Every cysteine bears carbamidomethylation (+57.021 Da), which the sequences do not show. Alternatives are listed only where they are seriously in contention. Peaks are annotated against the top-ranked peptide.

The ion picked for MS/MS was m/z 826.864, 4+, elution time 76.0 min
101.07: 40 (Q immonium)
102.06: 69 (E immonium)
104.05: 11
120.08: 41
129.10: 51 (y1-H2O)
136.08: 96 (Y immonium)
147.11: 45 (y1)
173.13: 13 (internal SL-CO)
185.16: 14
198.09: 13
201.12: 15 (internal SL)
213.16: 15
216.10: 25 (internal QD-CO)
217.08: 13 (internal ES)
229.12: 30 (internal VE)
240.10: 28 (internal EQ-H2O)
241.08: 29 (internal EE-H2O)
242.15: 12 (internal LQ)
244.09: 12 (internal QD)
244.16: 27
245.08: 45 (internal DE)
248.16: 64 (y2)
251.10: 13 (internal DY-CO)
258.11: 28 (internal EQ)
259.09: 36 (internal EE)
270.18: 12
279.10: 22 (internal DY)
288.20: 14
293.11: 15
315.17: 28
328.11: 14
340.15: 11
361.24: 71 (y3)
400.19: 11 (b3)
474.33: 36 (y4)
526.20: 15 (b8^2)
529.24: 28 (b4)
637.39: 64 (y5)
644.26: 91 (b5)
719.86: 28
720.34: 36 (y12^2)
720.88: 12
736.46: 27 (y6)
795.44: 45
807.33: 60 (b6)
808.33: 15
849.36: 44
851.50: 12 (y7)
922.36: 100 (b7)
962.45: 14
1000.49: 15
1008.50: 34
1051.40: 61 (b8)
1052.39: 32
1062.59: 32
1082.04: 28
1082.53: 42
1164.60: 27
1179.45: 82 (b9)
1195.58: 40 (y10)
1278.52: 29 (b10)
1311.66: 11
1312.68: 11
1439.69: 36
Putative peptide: RQDEDYDEQVEESLQDEDDNDVYILTK isolated at M+1 [90%]
Elemental formula: C137H207N35O60
Share of listed intensity explained: 69%
Bonds covered: 17 of 26
Protein match: Importin-5 (IPO5, O00410)
Taxon: Homo sapiens
Measured neutral mass: 3303.427 Da (M+1 peak)

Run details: Sample organism: Homo sapiens. Enzyme used for proteolysis: trypsin. Fragmentation used: HCD.